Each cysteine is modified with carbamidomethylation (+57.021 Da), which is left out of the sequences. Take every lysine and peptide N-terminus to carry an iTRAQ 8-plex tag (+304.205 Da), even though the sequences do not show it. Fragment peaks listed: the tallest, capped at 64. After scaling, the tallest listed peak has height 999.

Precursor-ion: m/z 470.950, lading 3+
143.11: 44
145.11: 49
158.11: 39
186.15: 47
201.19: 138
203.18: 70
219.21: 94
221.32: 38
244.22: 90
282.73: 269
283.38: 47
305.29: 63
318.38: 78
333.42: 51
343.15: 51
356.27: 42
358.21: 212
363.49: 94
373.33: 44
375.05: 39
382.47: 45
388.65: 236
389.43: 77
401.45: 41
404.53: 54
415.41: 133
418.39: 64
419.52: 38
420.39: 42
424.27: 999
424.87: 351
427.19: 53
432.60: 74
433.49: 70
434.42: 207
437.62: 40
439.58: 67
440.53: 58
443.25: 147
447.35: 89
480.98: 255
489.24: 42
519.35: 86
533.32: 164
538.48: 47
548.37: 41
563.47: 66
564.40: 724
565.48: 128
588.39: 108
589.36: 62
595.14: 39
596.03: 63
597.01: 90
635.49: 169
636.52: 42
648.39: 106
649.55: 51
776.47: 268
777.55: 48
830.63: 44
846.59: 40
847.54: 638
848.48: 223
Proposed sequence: EVDQAIK
Probability: 0.98
Modified residues: only the fixed ones
Formula: C48[13C]14H107N15[15N]2O19
Matched intensity: 59%
Backbone bonds with an ion: 5 of 6
Assignments: 282.73 is y2²⁺; 382.47 is y4²⁺; 388.65 is b4²⁺; 415.41 is b5-H2O²⁺; 424.27 is b5²⁺; 434.42 is b1 or y1-NH3; 480.98 is b6²⁺; 533.32 is b2; 564.40 is y2; 565.48 is y2 13C; 635.49 is y3; 636.52 is y3 13C; 648.39 is b3; 649.55 is b3 13C; 776.47 is b4; 777.55 is b4 13C; 847.54 is b5; 848.48 is b5 13C

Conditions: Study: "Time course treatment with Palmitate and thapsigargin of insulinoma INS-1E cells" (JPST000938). Material from Rattus rattus was analysed. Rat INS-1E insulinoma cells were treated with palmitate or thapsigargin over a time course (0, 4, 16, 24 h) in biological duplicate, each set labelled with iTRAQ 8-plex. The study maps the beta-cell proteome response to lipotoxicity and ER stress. The proteins had been digested by trypsin. Fragmentation was carried out by CID, with LTQ Orbitrap Velos as the instrument. MS2 resolution: low (0.5 m/z tolerance).